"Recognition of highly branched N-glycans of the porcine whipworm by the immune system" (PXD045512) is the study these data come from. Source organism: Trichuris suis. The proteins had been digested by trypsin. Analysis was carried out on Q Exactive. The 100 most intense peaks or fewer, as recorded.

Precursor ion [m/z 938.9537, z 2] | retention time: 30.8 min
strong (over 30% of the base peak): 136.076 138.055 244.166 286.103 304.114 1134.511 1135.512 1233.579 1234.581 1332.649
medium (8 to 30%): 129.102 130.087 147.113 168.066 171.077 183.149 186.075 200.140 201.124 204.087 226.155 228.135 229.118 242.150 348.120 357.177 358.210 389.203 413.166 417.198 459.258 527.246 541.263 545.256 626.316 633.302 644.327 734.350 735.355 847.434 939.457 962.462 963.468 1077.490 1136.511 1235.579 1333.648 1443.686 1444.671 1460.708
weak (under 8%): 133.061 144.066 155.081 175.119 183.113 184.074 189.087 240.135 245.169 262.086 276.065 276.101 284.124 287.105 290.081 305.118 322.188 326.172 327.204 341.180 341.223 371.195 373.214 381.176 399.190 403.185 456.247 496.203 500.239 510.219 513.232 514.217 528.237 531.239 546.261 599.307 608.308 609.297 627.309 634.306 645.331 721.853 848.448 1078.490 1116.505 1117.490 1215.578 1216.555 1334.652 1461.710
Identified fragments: y1 +K at 147.113 | y2 +P at 244.166 | y3 +N at 358.210 | y4 +T at 459.258 | y5 +C[+71.0371] at 633.302 | y6 +T at 734.350 | y7 +L at 847.434 | y8 +D at 962.462 | y9 +D at 1077.490 | y10 +G at 1134.511 | y11 +V at 1233.579 | y12 +V at 1332.649 | y13 +Q at 1460.708 | b2 +ST at 189.087 | b3 +D at 304.114 | b4 +I at 417.198 | b5 +Q at 545.256 | b6 +V at 644.327 | y1-H2O at 129.102 | y1-NH3 at 130.087 | y2-H2O at 226.155 | y3-NH3 at 341.180 | y10-H2O at 1116.505 | y10-NH3 at 1117.490 | y11-H2O at 1215.578 | y11-NH3 at 1216.555 | y13-NH3 at 1443.686 | y13-H2O 2+ at 721.853 | b2-H2O at 171.077 | b3-H2O at 286.103 | b4-H2O at 399.190 | b5-H2O at 527.246 | b6-H2O at 626.316 | a4 at 389.203 | QV-CO internal at 200.140 | DI-CO internal at 201.124 | QV internal at 228.135 | DI internal at 229.118 | IQ internal at 242.150 | TC[+71.0371] internal at 276.101 | QVV internal at 327.204 | DIQ internal at 357.177 | VVGD internal at 371.195 | DIQV internal at 456.247 | y2 13C at 245.169 | b3-H2O 13C at 287.105 | b3 13C at 305.118 | b5 13C at 546.261 | y5 13C at 634.306 | b6 13C at 645.331 | y6 13C at 735.355 | y8 13C at 963.468 | y9 13C at 1078.490 | y10 13C at 1135.512 | y10 13C2 at 1136.511 | y11 13C at 1234.581 | y11 13C2 at 1235.579 | y12 13C at 1333.648 | y12 13C2 at 1334.652 | y13 13C at 1461.710
Sequences that fit:
#1 STDIQVVGDDLTC[+71.0371]TNPK, 0.90
Modifications: propionamide on C13
Elemental formula: C77H129N21O31S
Calculated mass: 1875.8884 Da
Mass error: +2.4 ppm
Share of listed intensity explained: 76%
Cleavages seen: 15 of 16
Residues the ladder does not order: S1-T2